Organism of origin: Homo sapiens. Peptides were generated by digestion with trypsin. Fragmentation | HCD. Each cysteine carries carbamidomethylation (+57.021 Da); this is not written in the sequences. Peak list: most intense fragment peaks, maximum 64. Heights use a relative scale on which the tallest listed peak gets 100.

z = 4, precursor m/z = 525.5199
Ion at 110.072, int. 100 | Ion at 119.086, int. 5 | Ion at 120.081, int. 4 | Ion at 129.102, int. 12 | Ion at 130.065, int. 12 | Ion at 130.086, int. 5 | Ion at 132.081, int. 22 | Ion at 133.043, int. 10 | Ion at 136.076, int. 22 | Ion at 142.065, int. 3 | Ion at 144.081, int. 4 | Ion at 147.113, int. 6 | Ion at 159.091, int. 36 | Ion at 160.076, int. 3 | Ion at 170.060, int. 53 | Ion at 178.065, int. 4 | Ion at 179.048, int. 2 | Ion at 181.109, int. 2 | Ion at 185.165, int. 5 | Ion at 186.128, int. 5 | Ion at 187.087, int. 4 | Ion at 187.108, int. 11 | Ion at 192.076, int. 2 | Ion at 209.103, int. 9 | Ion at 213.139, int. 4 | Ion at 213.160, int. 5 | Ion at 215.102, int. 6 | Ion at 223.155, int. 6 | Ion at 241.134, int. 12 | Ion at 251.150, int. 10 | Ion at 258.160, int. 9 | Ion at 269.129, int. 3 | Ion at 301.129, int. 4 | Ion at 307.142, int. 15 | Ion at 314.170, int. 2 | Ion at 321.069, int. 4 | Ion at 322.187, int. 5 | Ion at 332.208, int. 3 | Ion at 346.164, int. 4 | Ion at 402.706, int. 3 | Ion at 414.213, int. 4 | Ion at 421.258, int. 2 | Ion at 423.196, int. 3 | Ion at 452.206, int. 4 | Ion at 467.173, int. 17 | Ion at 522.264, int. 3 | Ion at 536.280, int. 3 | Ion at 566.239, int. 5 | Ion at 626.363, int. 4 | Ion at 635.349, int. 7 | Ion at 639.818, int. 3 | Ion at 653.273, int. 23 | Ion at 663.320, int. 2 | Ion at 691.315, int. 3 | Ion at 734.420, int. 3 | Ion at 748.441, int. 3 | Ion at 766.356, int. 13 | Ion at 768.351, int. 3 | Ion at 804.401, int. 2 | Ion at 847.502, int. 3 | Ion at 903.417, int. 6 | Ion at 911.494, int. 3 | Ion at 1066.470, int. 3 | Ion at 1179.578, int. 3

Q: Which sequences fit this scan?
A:
#1 WVDVAHLVLYHLSVCCK	99%

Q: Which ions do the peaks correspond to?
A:
| m/z | ion |
|---|---|
| 110.07 | immonium H |
| 129.10 | y1-H2O |
| 130.09 | y1-NH3 |
| 133.04 | immonium C(cam) |
| 136.08 | immonium Y |
| 147.11 | y1 |
| 159.09 | immonium W |
| 181.11 | int(AH-CO) |
| 185.17 | int(LV-CO) |
| 187.11 | int(SV) |
| 209.10 | int(AH) |
| 213.16 | int(LV) |
| 215.10 | int(VD) |
| 223.16 | int(HL-CO) |
| 251.15 | int(HL) |
| 258.16 | a2 |
| 301.13 | int(YH) |
| 307.14 | y2 |
| 314.17 | int(VDV) |
| 321.07 | int(CC) |
| 322.19 | int(AHL) |
| 414.21 | int(LYH) |
| 421.26 | int(VAHL) |
| 423.20 | int(DVAH) |
| 452.21 | y7++ |
| 467.17 | y3 |
| 566.24 | y4 |
| 639.82 | y10++ |
| 653.27 | y5 |
| 766.36 | y6 |
| 903.42 | y7 |
| 1066.47 | y8 |

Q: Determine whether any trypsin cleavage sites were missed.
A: No, none.

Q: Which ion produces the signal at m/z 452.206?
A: The ion observed at m/z 452.206 is y7++. It represents the last 7 residues (HLSVCCK), charge 2+.

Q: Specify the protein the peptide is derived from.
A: PHD finger protein 1 (PHF1, O43189), residues 251 to 267.